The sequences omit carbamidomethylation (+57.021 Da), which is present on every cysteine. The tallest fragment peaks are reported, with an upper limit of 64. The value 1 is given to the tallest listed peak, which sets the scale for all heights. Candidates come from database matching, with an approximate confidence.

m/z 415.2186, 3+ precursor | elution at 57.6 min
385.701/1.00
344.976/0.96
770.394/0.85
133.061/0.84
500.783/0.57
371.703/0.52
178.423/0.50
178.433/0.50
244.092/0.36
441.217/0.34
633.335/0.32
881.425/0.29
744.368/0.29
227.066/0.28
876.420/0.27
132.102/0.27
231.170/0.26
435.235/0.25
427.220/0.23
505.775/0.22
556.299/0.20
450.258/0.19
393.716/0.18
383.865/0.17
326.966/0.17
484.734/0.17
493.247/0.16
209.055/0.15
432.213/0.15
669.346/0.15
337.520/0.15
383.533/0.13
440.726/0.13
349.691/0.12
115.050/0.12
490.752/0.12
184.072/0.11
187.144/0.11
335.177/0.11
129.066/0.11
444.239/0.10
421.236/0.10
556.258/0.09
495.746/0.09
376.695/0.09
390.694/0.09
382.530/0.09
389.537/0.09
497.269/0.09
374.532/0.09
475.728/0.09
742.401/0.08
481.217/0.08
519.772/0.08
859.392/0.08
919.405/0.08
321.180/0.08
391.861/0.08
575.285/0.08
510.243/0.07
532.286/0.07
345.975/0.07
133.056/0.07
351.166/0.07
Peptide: DQTIRFDHVI
Estimated confidence: 99%
Mods: none; Chemical formula: C55H86N16O17; Calculated monoisotopic mass: 1242.6357 Da; Precursor mass error: -1.4 ppm; Explained intensity: 22%; Bonds covered: 6 of 9; Protein match: Complement C1q subcomponent subunit B (C1QB, P02746); Location: 137-146; Organism: Homo sapiens; Precursor neutral mass: 1242.634 Da; Termini: one end was not made by the enzyme; Order not fixed by the main ion series: D1-Q2, R5-D7
Peaks accounted for:
* 132.102 = y1
* 227.066 = b2-NH3
* 231.170 = y2
* 244.092 = b2
* 393.716 = y6²⁺
* 450.258 = y7²⁺
* 500.783 = y8²⁺
* 532.286 = internal IRFD
* 556.258 = internal RFDH
* 556.299 = y9-NH3²⁺
* 744.368 = b6-NH3
* 859.392 = b7-NH3
* 876.420 = b7

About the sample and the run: Species of origin: Homo sapiens. Conditions of this sample: material: synovial fluid, immunoprecipitated; clinical group: rheumatoid arthritis. enzyme=trypsin. Acquired on Orbitrap Fusion Lumos with HCD.